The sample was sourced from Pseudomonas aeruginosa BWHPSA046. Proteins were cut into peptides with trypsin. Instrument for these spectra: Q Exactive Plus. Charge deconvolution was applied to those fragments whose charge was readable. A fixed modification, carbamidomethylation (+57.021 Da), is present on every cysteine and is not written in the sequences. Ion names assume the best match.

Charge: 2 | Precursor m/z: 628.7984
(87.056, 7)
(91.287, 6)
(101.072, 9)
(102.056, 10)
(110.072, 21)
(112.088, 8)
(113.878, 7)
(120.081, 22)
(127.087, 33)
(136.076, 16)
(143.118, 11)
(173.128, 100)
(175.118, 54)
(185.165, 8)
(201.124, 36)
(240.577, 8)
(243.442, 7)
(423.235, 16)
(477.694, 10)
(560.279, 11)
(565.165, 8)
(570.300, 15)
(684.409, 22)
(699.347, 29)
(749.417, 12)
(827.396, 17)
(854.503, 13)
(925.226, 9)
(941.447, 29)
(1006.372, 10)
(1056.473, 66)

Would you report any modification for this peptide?
No, there is none to report.

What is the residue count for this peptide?
Number of residues: 10.

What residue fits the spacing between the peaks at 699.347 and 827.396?
A difference of 128.049 is observed; it matches glutamine (Q), residue mass 128.059.

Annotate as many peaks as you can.
a2 (173.128); y8 (1056.473); y1 (175.118); b2 (201.124); y5 (699.347); y7 (941.447); F immonium (120.081); y6 (827.396); y3 (423.235); y4 (570.300); E immonium (102.056); Q immonium (101.072); R-NH3 immonium (112.088); N immonium (87.056)

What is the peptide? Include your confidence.
SLDNQEFFTR
Estimated probability: 99%